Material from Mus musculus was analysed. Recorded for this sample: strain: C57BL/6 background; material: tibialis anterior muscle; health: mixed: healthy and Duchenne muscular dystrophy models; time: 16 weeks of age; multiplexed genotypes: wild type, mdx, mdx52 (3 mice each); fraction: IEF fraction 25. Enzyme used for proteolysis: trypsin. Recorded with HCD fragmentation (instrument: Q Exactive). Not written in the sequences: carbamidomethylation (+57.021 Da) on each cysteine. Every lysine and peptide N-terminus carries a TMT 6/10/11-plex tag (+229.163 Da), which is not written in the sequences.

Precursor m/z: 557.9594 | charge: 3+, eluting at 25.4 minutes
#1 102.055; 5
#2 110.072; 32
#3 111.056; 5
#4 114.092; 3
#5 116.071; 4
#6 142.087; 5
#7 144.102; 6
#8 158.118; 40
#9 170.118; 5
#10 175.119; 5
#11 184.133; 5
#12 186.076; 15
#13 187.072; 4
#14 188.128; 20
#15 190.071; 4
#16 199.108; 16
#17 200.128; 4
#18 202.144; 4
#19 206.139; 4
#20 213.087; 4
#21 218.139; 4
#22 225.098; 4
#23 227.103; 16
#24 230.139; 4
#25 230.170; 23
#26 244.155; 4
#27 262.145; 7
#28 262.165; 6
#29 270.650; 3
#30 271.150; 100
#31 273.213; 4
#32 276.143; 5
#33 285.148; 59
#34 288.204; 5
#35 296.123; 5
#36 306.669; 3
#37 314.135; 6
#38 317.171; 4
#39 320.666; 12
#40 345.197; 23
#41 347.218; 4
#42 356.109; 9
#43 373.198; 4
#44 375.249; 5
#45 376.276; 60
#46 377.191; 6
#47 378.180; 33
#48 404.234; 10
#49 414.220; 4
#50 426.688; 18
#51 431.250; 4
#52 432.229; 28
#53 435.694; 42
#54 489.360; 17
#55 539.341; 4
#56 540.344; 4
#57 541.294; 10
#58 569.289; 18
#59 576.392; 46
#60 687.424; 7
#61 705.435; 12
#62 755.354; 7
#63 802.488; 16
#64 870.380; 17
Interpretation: DSHADDPESIK
P(correct): 0.99
Modifications: only the fixed ones; Molecular formula: C65[13C]8H116N16[15N]2O26; Mass error: +2.8 ppm; Share of listed intensity explained: 64%; Bond coverage: 10 of 10; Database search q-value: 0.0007; From protein: Eukaryotic translation initiation factor 4 gamma 3 (Eif4g3, Q80XI3); Residues: 735-745; Order not fixed by the main ion series: none
What each peak is: immonium E at 102.055; immonium H at 110.072; internal AD at 187.072; internal PE-CO at 199.108; internal DP at 213.087; internal SH at 225.098; internal PE at 227.103; tag ion at 230.170; b3-H2O^2 at 276.143; b3^2 at 285.148; internal PES-H2O at 296.123; internal PES at 314.135; b4^2 at 320.666; b1 at 345.197; y1 at 376.276; b5^2 at 378.180; a2 at 404.234; b2-H2O at 414.220; b6-H2O^2 at 426.688; b2 at 432.229; b6^2 at 435.694; y2 at 489.360; a3 at 541.294; b3 at 569.289; y3 at 576.392; y4-H2O at 687.424; y4 at 705.435; b5 at 755.354; y5 at 802.488; b6 at 870.380